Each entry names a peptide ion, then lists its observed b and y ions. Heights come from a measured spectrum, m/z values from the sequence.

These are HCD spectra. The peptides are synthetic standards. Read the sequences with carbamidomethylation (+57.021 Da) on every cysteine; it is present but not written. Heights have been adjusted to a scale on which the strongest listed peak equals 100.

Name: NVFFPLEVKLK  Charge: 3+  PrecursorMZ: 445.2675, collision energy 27
147.11;3.0% y1
214.12;17.0% b2
244.18;3.0% y4^2
260.20;3.0% y2
361.19;4.0% b3
365.25;1.0% y6^2
388.29;4.0% y3
413.77;100.0% y7^2
487.31;22.0% y8^2
508.26;2.0% b4
560.84;6.0% y9^2
616.40;12.0% y5
729.49;6.0% y6
826.54;31.0% y7

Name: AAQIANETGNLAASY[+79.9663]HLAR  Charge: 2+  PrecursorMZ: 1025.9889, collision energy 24
175.12;25.0% y1
246.16;26.0% y2
271.14;59.0% b3
359.24;10.0% y3
384.22;36.0% b4
455.26;51.0% b5
496.30;25.0% y4
698.35;39.0% b7
739.33;21.0% y5
798.86;32.0% y14^2
799.39;28.0% b8
826.36;73.0% y6
834.38;69.0% y15^2
890.92;88.0% y16^2
897.40;73.0% y7
954.95;23.0% y17^2
968.43;100.0% y8
970.46;10.0% b10
990.47;9.0% y18^2
1081.52;48.0% y9
1083.54;51.0% b11
1154.58;26.0% b12
1195.56;25.0% y10
1225.62;13.0% b13
1252.58;74.0% y11
1312.65;9.0% b14
1353.63;99.0% y12
1482.67;26.0% y13
1596.72;52.0% y14
1667.75;43.0% y15

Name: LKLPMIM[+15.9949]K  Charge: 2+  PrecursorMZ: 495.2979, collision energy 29
147.11;3.0% y1
242.19;48.0% b2
294.15;12.0% y2
318.17;3.0% y5^2
355.27;34.0% b3
374.71;2.0% y6^2
407.23;8.0% y3
438.76;13.0% y7^2
538.27;4.0% y4
583.36;1.0% b5
635.33;100.0% y5
748.41;65.0% y6
876.50;4.0% y7

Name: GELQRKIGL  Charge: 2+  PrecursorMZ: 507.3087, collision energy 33
132.10;20.0% y1
187.07;63.0% b2
189.12;39.0% y2
300.16;13.0% b3
302.21;8.0% y3
356.71;6.0% b6^2
357.73;18.0% y6^2
413.25;97.0% b7^2
414.28;78.0% y7^2
430.30;8.0% y4
441.76;26.0% b8^2
478.80;14.0% y8^2
584.32;14.0% b5
586.40;28.0% y5
712.41;100.0% b6
714.46;71.0% y6
825.49;15.0% b7
827.55;64.0% y7
882.52;5.0% b8

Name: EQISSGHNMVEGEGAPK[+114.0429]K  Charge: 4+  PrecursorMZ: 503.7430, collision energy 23
147.11;6.0% y1
243.66;26.0% y3^2
258.11;11.0% b2
279.17;4.0% y4^2
307.68;5.0% y5^2
371.19;3.0% b3
372.21;4.0% y6^2
389.25;4.0% y2
400.72;8.0% y7^2
465.24;8.0% y8^2
486.30;100.0% y3
489.91;6.0% y13^3
492.71;4.0% b9^2
514.77;4.0% y9^2
518.92;7.0% y14^3
542.25;14.0% b10^2
547.93;41.0% y15^3
557.34;10.0% y4
580.29;3.0% y10^2
585.62;18.0% y16^3
606.77;12.0% b11^2
614.36;38.0% y5
635.28;15.0% b12^2
699.80;6.0% b13^2
728.31;21.0% b14^2
743.40;4.0% y6
800.43;12.0% y7
821.39;8.0% y15^2
929.47;5.0% y8
1212.53;2.0% b11

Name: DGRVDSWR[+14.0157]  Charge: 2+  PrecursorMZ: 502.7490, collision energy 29
189.13;9.0% y1
329.16;3.0% b3
416.72;2.0% y6^2
428.23;3.0% b4
445.24;100.0% y7^2
462.25;19.0% y3
543.25;15.0% b5
577.27;9.0% y4
630.28;4.0% b6
676.34;13.0% y5
816.36;8.0% b7

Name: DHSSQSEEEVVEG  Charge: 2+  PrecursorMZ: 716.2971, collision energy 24
205.08;27.0% y2
253.09;2.0% b2
304.15;28.0% y3
403.22;3.0% y4
450.67;8.0% b8^2
515.19;59.0% b9^2
532.26;2.0% y5
555.22;6.0% b5
564.73;72.0% b10^2
614.26;34.0% b11^2
678.78;16.0% b12^2
771.29;9.0% b7
900.33;12.0% b8
1029.38;69.0% b9
1128.44;100.0% b10
1227.51;61.0% b11